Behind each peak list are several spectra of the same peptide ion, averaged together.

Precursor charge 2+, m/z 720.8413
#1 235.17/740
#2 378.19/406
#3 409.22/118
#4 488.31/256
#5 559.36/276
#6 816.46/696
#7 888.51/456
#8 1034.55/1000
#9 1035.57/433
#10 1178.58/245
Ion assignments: 488.31 is y4; 559.36 is y5; 816.46 is y7; 1034.55 is y9; 1035.57 is y9 isotope
Likeliest peptide: GYDAFAEQALAER
Match probability: 0.90
Mods: none
Calculated monoisotopic mass: 1439.6681 Da
Share of listed intensity explained: 58%
From protein: Replication restart protein PriA (priA, P17888)
Location: 613-625
Protein's organism: Escherichia coli
Order not fixed by the main ion series: G1-A4, F5-A6, E7-Q8, L10-R13

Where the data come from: The sample originates from Escherichia coli. Fragment ions were generated by HCD. Fragment masses are of low resolution, good to about 0.5 m/z.